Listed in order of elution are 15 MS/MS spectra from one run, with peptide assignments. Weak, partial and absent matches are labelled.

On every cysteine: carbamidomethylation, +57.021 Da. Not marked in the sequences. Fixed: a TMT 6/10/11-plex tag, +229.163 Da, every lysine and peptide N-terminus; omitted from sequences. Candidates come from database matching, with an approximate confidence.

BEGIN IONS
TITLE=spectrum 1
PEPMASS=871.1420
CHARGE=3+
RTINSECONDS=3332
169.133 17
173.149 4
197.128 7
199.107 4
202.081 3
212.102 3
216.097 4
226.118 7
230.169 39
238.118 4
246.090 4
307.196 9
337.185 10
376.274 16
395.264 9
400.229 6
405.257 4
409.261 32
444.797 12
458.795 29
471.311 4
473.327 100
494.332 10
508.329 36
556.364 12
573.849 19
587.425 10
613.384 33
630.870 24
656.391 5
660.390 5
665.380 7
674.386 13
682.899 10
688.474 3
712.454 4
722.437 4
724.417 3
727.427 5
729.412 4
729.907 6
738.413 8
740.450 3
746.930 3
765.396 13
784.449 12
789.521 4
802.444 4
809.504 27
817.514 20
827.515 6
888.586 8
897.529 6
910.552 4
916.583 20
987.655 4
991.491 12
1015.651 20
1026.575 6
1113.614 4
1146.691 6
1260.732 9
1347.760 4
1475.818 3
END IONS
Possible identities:
1. KTEVVMNSQQTPVGT(+79.97)PK [almost certain]
Mods: phosphorylation on T15 | Formula: C102[13C]12H195N25[15N]3O36PS | Species: Homo sapiens
Annotation:
169.133: internal-PV-CO
197.128: internal-PV
199.107: internal-TP
202.081: internal-NS
216.097: internal-SQ
230.169: intact tag
246.090: internal-MN
307.196: y4-H3PO4²⁺
376.274: y1
405.257: y6-H3PO4²⁺
409.261: b3²⁺
458.795: b4²⁺
473.327: y2
508.329: b5²⁺
556.364: y3-H3PO4
573.849: b6²⁺
587.425: b1
613.384: y4-H3PO4
630.870: b7²⁺
665.380: b8-H2O²⁺
674.386: b8²⁺
688.474: b2
712.454: y5-H3PO4
729.412: b9-H2O²⁺
729.907: b9-NH3²⁺
738.413: b9²⁺
789.521: a3
802.444: b10²⁺
809.504: y6-H3PO4
817.514: b3
888.586: a4
910.552: y7-H3PO4
916.583: b4
987.655: a5
1015.651: b5
1146.691: b6
1260.732: b7
1347.760: b8
1475.818: b9

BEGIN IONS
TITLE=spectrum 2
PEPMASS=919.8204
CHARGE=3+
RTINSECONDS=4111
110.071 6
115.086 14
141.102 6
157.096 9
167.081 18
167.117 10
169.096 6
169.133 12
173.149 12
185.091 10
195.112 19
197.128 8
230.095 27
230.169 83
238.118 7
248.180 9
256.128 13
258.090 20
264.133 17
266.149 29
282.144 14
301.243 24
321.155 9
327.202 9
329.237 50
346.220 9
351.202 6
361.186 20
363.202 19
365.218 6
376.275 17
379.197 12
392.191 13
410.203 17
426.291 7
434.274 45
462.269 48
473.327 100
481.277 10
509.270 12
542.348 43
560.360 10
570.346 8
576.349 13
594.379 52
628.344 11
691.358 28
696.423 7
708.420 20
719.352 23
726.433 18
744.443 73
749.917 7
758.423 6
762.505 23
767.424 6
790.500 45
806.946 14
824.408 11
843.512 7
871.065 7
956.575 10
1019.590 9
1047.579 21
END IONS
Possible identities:
1. VPPAPVPCPPPS(+79.97)PGPSAVPSSPK [about even]
2. VPPAPVPCPPPSPGPS(+79.97)AVPSSPK [about even]
The doubt is over which residue is modified.
Species: Homo sapiens
Annotation (top candidate):
230.169: intact tag
238.118: internal-PSA-H2O
256.128: internal-PSA
266.149: internal-PPA
301.243: a1
329.237: b1
363.202: internal-PPAP
365.218: internal-PAPV
376.275: y1
410.203: internal-PGPSA
426.291: b2
462.269: internal-PPAPV
473.327: y2
509.270: internal-PGPSAV
542.348: y3-H2O
560.360: y3
594.379: b4
726.433: y5-H2O
744.443: y5
758.423: y14-H3PO4²⁺
762.505: a6
790.500: b6
806.946: y15-H3PO4²⁺
843.512: y6
1019.590: a8
1047.579: b8

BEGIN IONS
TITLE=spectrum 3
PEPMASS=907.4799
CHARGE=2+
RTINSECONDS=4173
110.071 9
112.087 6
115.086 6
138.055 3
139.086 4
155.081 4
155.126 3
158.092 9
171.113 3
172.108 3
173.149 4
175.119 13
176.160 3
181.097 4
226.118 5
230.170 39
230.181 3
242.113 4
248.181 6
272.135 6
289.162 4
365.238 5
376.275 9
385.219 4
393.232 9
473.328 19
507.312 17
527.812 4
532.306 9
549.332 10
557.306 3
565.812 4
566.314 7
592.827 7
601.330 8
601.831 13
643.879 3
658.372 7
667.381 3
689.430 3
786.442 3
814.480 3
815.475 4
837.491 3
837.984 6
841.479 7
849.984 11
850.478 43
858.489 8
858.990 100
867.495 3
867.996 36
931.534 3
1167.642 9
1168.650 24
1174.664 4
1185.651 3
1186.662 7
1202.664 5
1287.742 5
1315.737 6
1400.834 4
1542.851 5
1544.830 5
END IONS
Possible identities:
1. YRPASASVS(+79.97)ALIGGR [about even]
2. YRPASAS(+79.97)VSALIGGR [less likely]
3. YRPAS(+79.97)ASVSALIGGR [less likely]
The doubt is over which residue is modified.
Species: Homo sapiens
Annotation (top candidate):
112.087: immonium R-NH3
158.092: y1-NH3
175.119: y1
230.170: intact tag
272.135: y3-NH3
289.162: y3
365.238: a1
385.219: y4-NH3
393.232: b1
532.306: b2-NH3
549.332: b2
565.812: b9-H3PO4²⁺
601.330: b10-H3PO4²⁺
786.442: b5-H2O
841.479: y9-H3PO4
858.489: parent-H3PO4²⁺
1167.642: y13-H3PO4

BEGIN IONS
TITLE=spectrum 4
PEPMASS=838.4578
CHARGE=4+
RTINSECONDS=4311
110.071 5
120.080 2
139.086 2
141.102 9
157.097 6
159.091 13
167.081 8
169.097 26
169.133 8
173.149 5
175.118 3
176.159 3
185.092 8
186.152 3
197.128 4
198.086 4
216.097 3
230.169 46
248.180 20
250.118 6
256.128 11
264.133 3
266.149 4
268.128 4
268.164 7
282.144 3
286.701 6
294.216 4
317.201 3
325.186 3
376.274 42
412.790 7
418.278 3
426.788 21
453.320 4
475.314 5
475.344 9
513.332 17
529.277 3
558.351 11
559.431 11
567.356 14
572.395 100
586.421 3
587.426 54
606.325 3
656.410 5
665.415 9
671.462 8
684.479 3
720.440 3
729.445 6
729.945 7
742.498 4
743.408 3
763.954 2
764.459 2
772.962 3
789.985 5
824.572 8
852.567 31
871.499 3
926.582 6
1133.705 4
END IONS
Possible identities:
1. KPPAPPSPVQSQS(+79.97)PSTNWSPAVPVK [more likely than not]
2. KPPAPPSPVQS(+79.97)QSPSTNWSPAVPVK [less likely]
The doubt is over which residue is modified.
Species: Homo sapiens
Annotation (top candidate):
141.102: internal-PA-CO
157.097: internal-PS-CO
159.091: immonium W
167.081: internal-PS-H2O
169.097: internal-PA
169.133: internal-PV-CO
185.092: internal-PS
197.128: internal-PV
198.086: internal-QS-H2O
216.097: internal-QS
230.169: intact tag
256.128: internal-SPA
264.133: internal-PPS-H2O
266.149: internal-PPA
268.164: internal-PAV
282.144: internal-PPS
286.701: y3²⁺
294.216: b1²⁺
325.186: internal-PVQ
376.274: y1
418.278: b4-NH3²⁺
426.788: b4²⁺
475.314: b5²⁺
475.344: y2
558.351: b7-H2O²⁺
559.431: a1
567.356: b7²⁺
572.395: y3
587.426: b1
606.325: internal-PPSPVQ
656.410: b9-H2O²⁺
665.415: b9²⁺
671.462: y4
684.479: b2
720.440: b10-H2O²⁺
729.445: b10²⁺
729.945: b10²⁺ isotope
742.498: y5
763.954: b11-H2O²⁺
764.459: b11-H2O²⁺ isotope
772.962: b11²⁺
824.572: a4
852.567: b4
871.499: b13-H3PO4²⁺
926.582: y7
1133.705: b7

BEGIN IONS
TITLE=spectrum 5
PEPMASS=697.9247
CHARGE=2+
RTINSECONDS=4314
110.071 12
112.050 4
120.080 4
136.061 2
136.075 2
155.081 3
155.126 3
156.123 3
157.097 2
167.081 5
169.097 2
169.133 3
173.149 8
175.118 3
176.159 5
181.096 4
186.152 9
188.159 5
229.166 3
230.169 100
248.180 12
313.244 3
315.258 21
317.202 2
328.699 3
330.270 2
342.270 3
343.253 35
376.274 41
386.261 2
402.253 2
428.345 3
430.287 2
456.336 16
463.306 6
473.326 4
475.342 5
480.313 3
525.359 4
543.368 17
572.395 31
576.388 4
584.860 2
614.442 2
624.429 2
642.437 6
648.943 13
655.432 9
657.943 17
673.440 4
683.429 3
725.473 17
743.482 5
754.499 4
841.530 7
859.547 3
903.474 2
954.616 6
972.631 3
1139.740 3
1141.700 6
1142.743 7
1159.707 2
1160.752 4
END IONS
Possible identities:
1. IISVT(+79.97)PVK [almost certain]
Mods: phosphorylation on T5 | Formula: C56[13C]8H114N11[15N]2O18P | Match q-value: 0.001 | Species: Homo sapiens
Annotation:
230.169: intact tag
315.258: a1
343.253: b1
376.274: y1
428.345: a2
456.336: b2
475.342: y2
525.359: b3-H2O
543.368: b3
572.395: y3
614.442: a4
624.429: b4-H2O
642.437: b4
655.432: y4-H3PO4
725.473: b5-H3PO4
754.499: y5-H3PO4
841.530: y6-H3PO4
954.616: y7-H3PO4

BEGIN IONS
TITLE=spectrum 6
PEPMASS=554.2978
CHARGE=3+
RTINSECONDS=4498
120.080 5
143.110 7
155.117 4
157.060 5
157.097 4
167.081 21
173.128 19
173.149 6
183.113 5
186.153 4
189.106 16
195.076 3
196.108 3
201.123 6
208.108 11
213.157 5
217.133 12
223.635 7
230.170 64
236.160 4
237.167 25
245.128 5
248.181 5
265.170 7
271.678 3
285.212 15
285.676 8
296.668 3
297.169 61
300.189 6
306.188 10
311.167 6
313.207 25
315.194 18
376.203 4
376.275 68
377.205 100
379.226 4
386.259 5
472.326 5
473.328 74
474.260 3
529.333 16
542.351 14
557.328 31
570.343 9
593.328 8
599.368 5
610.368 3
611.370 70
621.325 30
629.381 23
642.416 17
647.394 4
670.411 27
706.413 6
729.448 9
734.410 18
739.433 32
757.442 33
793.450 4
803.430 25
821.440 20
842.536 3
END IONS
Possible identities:
1. M(+15.99)PFLSISS(+79.97)PK [almost certain]
Mods: oxidation on M1 and phosphorylation on S8 | Formula: C67[13C]8H124N13[15N]2O22PS | Species: Homo sapiens
Annotation:
120.080: immonium F
173.128: internal-LS-CO
183.113: internal-LS-H2O
201.123: internal-LS
217.133: internal-PF-CO
230.170: intact tag
237.167: y2²⁺
245.128: internal-PF
271.678: y3-H3PO4²⁺
315.194: y4-H3PO4²⁺
376.275: y1
377.205: b1
473.328: y2
474.260: b2
542.351: y3-H3PO4
557.328: b3-CH4SO
593.328: a3
621.325: b3
629.381: y4-H3PO4
670.411: b4-CH4SO
706.413: a4
734.410: b4
757.442: b5-CH4SO
793.450: a5
803.430: b5-H2O
821.440: b5

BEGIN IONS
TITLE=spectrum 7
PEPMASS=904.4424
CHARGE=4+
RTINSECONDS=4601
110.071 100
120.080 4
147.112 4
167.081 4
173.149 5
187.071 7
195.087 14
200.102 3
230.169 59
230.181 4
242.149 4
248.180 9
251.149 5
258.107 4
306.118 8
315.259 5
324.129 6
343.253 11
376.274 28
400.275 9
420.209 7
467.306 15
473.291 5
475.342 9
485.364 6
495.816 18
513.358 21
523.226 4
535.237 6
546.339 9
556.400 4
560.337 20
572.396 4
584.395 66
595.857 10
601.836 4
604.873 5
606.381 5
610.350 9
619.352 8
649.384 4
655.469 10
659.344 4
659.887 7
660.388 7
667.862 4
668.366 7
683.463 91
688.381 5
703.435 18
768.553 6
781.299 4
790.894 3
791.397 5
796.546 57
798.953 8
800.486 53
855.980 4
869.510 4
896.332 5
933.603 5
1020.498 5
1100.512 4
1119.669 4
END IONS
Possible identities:
1. LGLAVIHGEAQCTELDMDDGRHS(+79.97)PPMVK [almost certain]
Mods: phosphorylation on S23 | Formula: C145[13C]8H251N40[15N]2O50PS3 | Species: Homo sapiens
Annotation:
110.071: immonium H
187.071: internal-GE
195.087: internal-HG
200.102: internal-AQ
230.169: intact tag
242.149: internal-GLA
251.149: internal-IH
258.107: internal-GEA
306.118: internal-HGE-H2O
315.259: a1
324.129: internal-HGE
343.253: b1
376.274: y1
400.275: b2
467.306: b7²⁺
475.342: y2
485.364: a3
495.816: b8²⁺
513.358: b3
556.400: a4
560.337: b9²⁺
584.395: b4
595.857: b10²⁺
606.381: y3
610.350: y9-H3PO4²⁺
655.469: a5
659.887: b11²⁺
660.388: b11²⁺ isotope
667.862: y10-H3PO4²⁺
683.463: b5
703.435: y4
768.553: a6
790.894: y12-H3PO4²⁺
791.397: y12-H3PO4²⁺ isotope
796.546: b6
800.486: y5
869.510: y6-H3PO4
933.603: b7
1119.669: b9

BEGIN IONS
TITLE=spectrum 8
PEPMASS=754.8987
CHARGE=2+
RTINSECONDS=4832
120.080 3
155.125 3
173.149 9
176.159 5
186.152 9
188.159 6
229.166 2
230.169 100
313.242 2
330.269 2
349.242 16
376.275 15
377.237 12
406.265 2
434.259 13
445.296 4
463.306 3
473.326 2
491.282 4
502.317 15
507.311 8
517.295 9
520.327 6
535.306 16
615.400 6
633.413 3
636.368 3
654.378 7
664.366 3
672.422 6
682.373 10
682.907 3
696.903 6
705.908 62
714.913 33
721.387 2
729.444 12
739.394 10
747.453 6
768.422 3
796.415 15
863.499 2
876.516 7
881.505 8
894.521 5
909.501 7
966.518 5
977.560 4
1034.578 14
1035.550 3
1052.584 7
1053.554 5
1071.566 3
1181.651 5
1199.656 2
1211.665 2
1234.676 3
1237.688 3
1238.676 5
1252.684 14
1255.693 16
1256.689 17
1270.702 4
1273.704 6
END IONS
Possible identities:
1. FGTFGGLGS(+79.97)K [almost certain]
Mods: phosphorylation on S9 | Formula: C61[13C]8H108N13[15N]2O20P | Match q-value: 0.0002 | Species: Homo sapiens
Annotation:
120.080: immonium F
230.169: intact tag
349.242: a1
376.275: y1
377.237: b1
406.265: a2
434.259: b2
445.296: y2-H3PO4
502.317: y3-H3PO4
507.311: a3
517.295: b3-H2O
535.306: b3
615.400: y4-H3PO4
654.378: a4
664.366: b4-H2O
672.422: y5-H3PO4
682.373: b4
705.908: parent-H3PO4²⁺
721.387: b5-H2O
729.444: y6-H3PO4
739.394: b5
768.422: a6
796.415: b6
876.516: y7-H3PO4
881.505: a7
909.501: b7
966.518: b8
977.560: y8-H3PO4
1034.578: y9-H3PO4
1035.550: b9-H3PO4

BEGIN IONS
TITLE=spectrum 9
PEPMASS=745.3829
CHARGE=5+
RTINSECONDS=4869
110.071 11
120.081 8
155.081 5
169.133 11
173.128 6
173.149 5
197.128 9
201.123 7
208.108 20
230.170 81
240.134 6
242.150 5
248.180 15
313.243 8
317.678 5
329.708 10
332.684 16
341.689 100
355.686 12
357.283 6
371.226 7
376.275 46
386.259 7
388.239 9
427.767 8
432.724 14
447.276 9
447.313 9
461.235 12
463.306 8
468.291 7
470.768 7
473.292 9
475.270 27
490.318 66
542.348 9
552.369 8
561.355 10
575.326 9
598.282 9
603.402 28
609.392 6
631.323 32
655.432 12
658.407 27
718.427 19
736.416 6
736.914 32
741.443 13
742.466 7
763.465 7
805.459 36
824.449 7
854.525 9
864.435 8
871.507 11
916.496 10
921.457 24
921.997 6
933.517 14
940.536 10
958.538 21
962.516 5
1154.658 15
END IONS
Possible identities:
1. TGSSS(+79.97)PPGGPPKPGSQLDSM(+15.99)LGSLQSDLNK [about even]
2. TGSS(+79.97)SPPGGPPKPGSQLDSM(+15.99)LGSLQSDLNK [less likely]
The doubt is over which residue is modified.
Species: Homo sapiens
Annotation (top candidate):
230.170: intact tag
371.226: internal-LGSL
376.275: y1
388.239: b2
447.276: a3
473.292: y2-NH3
475.270: b3
490.318: y2
552.369: internal-PPK
598.282: internal-PGSQLD
603.402: y3
609.392: internal-GPPK
631.323: b5-H3PO4
718.427: y4
763.465: internal-PGGPPK
805.459: y5
916.496: y6-NH3
933.517: y6

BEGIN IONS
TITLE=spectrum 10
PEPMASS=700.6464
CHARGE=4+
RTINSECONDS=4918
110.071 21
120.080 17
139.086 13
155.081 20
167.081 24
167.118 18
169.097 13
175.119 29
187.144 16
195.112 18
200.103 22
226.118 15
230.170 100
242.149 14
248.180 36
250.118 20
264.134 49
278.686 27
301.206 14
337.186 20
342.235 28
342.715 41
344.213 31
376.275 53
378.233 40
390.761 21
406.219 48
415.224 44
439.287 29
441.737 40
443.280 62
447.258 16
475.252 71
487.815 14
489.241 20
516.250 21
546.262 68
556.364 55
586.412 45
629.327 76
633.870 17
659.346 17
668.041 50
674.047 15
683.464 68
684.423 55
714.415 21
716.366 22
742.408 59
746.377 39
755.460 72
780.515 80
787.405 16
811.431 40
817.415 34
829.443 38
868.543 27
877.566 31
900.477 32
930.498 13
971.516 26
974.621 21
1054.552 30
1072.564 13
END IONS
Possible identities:
1. AAALQALQAQAPTS(+79.97)PPPPPPPLK [highly likely]
2. AAALQALQAQAPT(+79.97)SPPPPPPPLK [less likely]
The doubt is over which residue is modified.
Mods: phosphorylation on S14 | Formula: C120[13C]8H210N29[15N]2O36P | Species: Homo sapiens
Annotation (top candidate):
230.170: intact tag
301.206: b1
342.235: y4²⁺
376.275: y1
390.761: y5²⁺
439.287: y6²⁺
443.280: b3
487.815: y7²⁺
556.364: b4
586.412: y3
683.464: y4
684.423: b5
755.460: b6
780.515: y5
868.543: b7
877.566: y6
974.621: y7

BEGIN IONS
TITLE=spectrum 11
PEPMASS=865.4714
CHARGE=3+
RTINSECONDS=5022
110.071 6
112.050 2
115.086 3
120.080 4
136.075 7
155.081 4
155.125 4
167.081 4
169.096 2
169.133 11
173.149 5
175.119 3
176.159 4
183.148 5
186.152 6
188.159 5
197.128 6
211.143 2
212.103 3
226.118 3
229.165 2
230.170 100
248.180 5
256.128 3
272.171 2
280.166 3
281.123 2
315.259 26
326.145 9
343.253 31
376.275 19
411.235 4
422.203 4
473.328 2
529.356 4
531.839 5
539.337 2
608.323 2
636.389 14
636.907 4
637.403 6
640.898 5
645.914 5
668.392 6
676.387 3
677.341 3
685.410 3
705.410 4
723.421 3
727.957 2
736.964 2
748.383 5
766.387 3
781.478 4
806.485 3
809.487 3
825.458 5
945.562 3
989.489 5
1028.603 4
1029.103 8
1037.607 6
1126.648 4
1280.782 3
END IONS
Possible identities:
1. IPGGNIYIS(+79.97)PLKS(+79.97)PYK [more likely than not]
2. IPGGNIY(+79.97)ISPLKS(+79.97)PYK [less likely]
3. IPGGNIY(+79.97)IS(+79.97)PLKSPYK [less likely]
The doubt is over which residue is modified.
Species: Homo sapiens
Annotation (top candidate):
136.075: immonium Y
212.103: internal-PGG
230.170: intact tag
315.259: a1
326.145: internal-PGGN
343.253: b1
376.275: y1
531.839: y5-H3PO4²⁺
539.337: y2
636.389: y3
636.907: y7-H3PO4²⁺
637.403: y7-H3PO4²⁺ isotope
668.392: b5
705.410: y4-H3PO4
781.478: b6
1126.648: b9-H3PO4

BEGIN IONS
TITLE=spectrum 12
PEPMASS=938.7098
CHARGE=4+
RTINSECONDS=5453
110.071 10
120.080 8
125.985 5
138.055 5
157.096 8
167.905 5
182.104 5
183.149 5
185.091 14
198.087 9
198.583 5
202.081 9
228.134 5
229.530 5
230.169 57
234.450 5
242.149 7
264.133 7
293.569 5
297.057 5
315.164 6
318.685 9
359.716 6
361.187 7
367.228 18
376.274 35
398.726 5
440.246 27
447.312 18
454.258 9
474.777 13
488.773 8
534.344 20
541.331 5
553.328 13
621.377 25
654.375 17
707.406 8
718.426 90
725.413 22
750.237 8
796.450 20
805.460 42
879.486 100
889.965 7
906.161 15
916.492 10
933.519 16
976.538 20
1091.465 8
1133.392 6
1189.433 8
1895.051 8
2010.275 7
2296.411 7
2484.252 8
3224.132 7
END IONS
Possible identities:
1. HSVTAAT(+79.97)PPPS(+79.97)PTSGESGDLLSNLLQSPSSAK [about even]
2. HSVTAAT(+79.97)PPPSPTS(+79.97)GESGDLLSNLLQSPSSAK [less likely]
3. HSVTAAT(+79.97)PPPSPTSGES(+79.97)GDLLSNLLQSPSSAK [less likely]
4. HSVTAAT(+79.97)PPPSPT(+79.97)SGESGDLLSNLLQSPSSAK [less likely]
The doubt is over which residue is modified.
Species: Homo sapiens
Annotation (top candidate):
110.071: immonium H
157.096: internal-SP-CO
185.091: internal-SP
202.081: internal-SN
228.134: internal-NL
230.169: intact tag
242.149: internal-LQ
315.164: internal-LSN
318.685: b4-H2O²⁺
359.716: y5²⁺
367.228: b1
376.274: y1
398.726: b6²⁺
440.246: b7-H3PO4²⁺
447.312: y2
454.258: b2
488.773: b8-H3PO4²⁺
534.344: y3
553.328: b3
621.377: y4
654.375: b4
707.406: b5-H2O
718.426: y5
725.413: b5
796.450: b6
805.460: y6
879.486: b7-H3PO4
916.492: y7-NH3
933.519: y7
976.538: b8-H3PO4

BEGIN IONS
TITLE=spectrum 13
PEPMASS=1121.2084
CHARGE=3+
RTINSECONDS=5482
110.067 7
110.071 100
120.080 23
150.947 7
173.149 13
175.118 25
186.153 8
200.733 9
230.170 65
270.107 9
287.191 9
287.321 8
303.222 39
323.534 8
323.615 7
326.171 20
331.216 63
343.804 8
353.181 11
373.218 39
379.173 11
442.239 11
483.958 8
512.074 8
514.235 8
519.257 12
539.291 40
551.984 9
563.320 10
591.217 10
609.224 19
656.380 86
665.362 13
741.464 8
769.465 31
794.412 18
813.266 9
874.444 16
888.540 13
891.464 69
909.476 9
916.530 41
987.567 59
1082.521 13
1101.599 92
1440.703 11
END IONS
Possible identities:
1. TPLDLFAHFGPEPGDHSDPLPPSAPS(+79.97)PTR [highly likely]
Mods: phosphorylation on S26 | Formula: C146[13C]4H223N37[15N]O48P | Species: Homo sapiens
Annotation:
110.071: immonium H
120.080: immonium F
175.118: y1
230.170: intact tag
270.107: internal-PGD
303.222: a1
326.171: internal-PLD
331.216: b1
353.181: internal-PPSA
373.218: y3
442.239: y4-H3PO4
539.291: y5-H3PO4
563.320: internal-PLPPSA
609.224: internal-PGDHSD
656.380: b4
741.464: a5
769.465: b5
794.412: y8-H3PO4
888.540: a6
891.464: y9-H3PO4
916.530: b6
987.567: b7
1101.599: y11-H3PO4

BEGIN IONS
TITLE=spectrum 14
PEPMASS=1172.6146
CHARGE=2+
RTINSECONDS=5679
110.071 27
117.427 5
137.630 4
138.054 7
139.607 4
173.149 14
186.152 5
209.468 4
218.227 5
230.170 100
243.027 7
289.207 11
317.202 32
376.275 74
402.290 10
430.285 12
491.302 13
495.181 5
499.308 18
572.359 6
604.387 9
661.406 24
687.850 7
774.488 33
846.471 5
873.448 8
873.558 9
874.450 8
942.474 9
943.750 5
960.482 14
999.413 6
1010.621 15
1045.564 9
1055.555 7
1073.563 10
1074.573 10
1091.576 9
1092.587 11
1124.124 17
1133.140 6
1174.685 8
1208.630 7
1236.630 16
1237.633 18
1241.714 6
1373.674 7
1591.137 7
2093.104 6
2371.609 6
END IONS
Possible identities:
1. SLS(+79.97)TSGESLYHVLGLDK [more likely than not]
2. SLST(+79.97)SGESLYHVLGLDK [less likely]
3. SLSTS(+79.97)GESLYHVLGLDK [less likely]
The doubt is over which residue is modified.
Species: Homo sapiens
Annotation (top candidate):
110.071: immonium H
230.170: intact tag
289.207: a1
317.202: b1
376.275: y1
402.290: a2
430.285: b2
491.302: y2
499.308: b3-H3PO4
604.387: y3
661.406: y4
774.488: y5
873.448: b7-H3PO4
873.558: y6
874.450: b7-H3PO4 isotope
960.482: b8-H3PO4
1010.621: y7
1073.563: b9-H3PO4
1074.573: b9-H3PO4 isotope
1236.630: b10-H3PO4
1237.633: b10-H3PO4 isotope

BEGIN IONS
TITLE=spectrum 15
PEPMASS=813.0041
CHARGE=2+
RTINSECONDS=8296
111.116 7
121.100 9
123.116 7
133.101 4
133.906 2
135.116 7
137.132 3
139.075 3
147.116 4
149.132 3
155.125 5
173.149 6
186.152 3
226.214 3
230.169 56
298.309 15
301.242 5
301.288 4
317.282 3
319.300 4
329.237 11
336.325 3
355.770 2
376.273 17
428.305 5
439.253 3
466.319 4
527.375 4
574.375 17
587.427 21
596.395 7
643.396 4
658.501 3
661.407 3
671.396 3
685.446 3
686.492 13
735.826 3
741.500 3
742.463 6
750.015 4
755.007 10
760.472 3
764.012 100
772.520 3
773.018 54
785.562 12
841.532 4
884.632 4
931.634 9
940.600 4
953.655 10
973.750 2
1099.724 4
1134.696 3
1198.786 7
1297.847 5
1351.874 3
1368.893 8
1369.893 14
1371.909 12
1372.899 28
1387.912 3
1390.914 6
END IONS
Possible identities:
1. KVVVS(+79.97)PTK [almost certain]
Mods: phosphorylation on S5 | Formula: C63[13C]12H133N13[15N]3O20P | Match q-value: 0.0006 | Species: Homo sapiens
Annotation:
230.169: intact tag
376.273: y1
574.375: y3
587.427: b1
643.396: y4-H3PO4
658.501: a2
686.492: b2
742.463: y5-H3PO4
764.012: parent-H3PO4²⁺
785.562: b3
841.532: y6-H3PO4
884.632: b4
940.600: y7-H3PO4
953.655: b5-H3PO4

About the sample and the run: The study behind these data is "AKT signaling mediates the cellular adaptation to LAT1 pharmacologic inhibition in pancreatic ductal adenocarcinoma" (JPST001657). Sample: Homo sapiens. Cell lysates digested, labelled with tandem mass tags, phosphopeptides enriched by immobilized metal affinity chromatography (stepwise elution fractions); LC-MS/MS on a Q Exactive with MS2-based TMT quantitation. Peptides were produced with trypsin as the protease. For these measurements the instrument was Q Exactive.